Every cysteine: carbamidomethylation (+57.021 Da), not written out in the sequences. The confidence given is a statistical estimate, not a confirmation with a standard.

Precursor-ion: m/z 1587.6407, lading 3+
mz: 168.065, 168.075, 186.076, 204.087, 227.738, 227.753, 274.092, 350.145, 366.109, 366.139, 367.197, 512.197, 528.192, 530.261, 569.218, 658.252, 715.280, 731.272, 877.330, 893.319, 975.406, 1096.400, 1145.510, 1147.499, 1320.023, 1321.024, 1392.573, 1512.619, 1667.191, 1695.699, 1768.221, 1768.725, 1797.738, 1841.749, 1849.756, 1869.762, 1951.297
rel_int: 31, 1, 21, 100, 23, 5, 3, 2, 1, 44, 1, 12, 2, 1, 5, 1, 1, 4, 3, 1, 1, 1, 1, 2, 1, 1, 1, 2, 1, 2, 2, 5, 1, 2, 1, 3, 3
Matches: unassigned

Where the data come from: Cleaved with trypsin. Ion dissociation was performed by HCD.